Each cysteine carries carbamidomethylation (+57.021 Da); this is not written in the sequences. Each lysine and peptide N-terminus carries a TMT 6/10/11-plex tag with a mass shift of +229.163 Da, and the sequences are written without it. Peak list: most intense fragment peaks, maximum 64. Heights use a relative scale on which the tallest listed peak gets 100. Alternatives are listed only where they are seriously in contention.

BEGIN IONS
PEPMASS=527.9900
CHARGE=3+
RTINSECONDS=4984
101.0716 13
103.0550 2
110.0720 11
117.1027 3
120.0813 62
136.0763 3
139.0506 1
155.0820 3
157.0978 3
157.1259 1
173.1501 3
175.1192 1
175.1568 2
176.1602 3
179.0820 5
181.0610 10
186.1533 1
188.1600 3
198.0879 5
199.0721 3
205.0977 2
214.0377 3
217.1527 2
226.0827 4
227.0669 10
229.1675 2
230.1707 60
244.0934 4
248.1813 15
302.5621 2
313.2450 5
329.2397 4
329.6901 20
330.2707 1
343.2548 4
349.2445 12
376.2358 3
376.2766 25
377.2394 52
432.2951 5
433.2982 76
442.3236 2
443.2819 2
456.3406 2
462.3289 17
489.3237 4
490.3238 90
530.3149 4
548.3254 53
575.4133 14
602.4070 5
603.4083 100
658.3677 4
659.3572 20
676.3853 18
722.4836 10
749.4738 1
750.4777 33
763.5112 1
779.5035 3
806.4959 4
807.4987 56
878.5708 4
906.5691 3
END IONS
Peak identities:
101.0716 → immonium Q
120.0813 → immonium F
157.0978 → int GV
205.0977 → int FG
217.1527 → y2++
230.1707 → tag ion
244.0934 → int QD
329.6901 → y4-H2O++
349.2445 → a1
376.2766 → y1
377.2394 → b1
433.2982 → y2
462.3289 → a2
490.3238 → b2
530.3149 → y3-H2O
548.3254 → y3
575.4133 → a3
603.4083 → b3
658.3677 → y4-H2O
659.3572 → y4-NH3
676.3853 → y4
722.4836 → a4
750.4777 → b4
779.5035 → a5
807.4987 → b5
878.5708 → a6
906.5691 → b6
Possible sequences:
1. FLLFGVQDGK 90%
Formula: C70[13C]8H122N14[15N]2O18; Precursor error: +9.4 ppm; Intensity explained: 85%; Residues the ladder does not order: none

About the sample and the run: Source organism: Mus musculus. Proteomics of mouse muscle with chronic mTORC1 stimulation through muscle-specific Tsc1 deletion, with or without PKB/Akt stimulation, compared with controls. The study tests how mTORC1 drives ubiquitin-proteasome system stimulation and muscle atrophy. Sample details: material: skeletal muscle. Peptides were produced with trypsin as the protease. Instrument | Q Exactive HF.